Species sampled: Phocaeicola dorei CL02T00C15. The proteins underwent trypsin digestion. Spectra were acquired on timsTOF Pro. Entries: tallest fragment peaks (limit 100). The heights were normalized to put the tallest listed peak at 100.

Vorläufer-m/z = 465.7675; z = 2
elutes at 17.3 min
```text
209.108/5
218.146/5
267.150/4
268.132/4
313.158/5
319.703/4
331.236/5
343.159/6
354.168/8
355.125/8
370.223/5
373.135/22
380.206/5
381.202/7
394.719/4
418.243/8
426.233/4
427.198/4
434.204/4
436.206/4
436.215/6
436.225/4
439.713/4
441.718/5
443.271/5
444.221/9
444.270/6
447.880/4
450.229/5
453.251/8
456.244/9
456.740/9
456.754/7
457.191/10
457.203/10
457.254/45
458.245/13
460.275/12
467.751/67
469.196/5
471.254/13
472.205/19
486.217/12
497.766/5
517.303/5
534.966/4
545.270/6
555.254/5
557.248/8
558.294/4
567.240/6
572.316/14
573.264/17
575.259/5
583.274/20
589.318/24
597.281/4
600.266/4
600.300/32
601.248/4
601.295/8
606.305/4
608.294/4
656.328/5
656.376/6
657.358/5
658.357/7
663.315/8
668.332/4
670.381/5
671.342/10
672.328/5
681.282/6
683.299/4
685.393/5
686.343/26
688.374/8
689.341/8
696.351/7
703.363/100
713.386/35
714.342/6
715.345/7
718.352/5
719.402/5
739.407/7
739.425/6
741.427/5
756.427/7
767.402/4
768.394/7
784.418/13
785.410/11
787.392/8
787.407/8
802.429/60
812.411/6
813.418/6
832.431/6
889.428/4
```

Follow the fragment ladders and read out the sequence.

Precursor neutral mass is 929.520 Da (m/z 465.7675, charge state 2+).

y series | from C-terminus | start H2O + H+ (19.018):
y2 218.146: +199.128 = possibly A + K (order not shown)
y3 331.236: +113.090 = L/I
y4 460.275: +129.039 = E
y5 589.318: +129.043 = E
y6 703.363: +114.045 = N
y7 802.429: +99.066 = V
Final y -> MH+: 128.10 = K

For the b series, read from the N-terminus and start from a proton (1.007):
b 471.254: +470.247 = an unassigned stretch
b 600.300: +129.046 = E
b 713.386: +113.086 = L/I
b 784.418: +71.032 = A
MH+ minus water minus the last b ion: 128.10 = K

The matched peptide is KVNEEIAK, calculated mass 929.518 Da. These steps cannot tell L from I.

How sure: 0.99
Assignments:
  703.363 y6
  802.429 y7
  457.254 prec-NH3++
  713.386 b6
  600.300 b5
  686.343 y6-NH3
  589.318 y5
  373.135 NEE internal
  583.274 b5-NH3
  472.205 VNEE internal
  471.254 b4
  784.418 b7
  486.217 NEEI internal
  460.275 y4
  785.410 y7-NH3
  453.251 b4-H2O
  355.125 NEE-H2O internal
  456.754 prec-H2O++
  756.427 a7
  696.351 b6-NH3
  343.159 VNE internal
  218.146 y2
  331.236 y3
  767.402 b7-NH3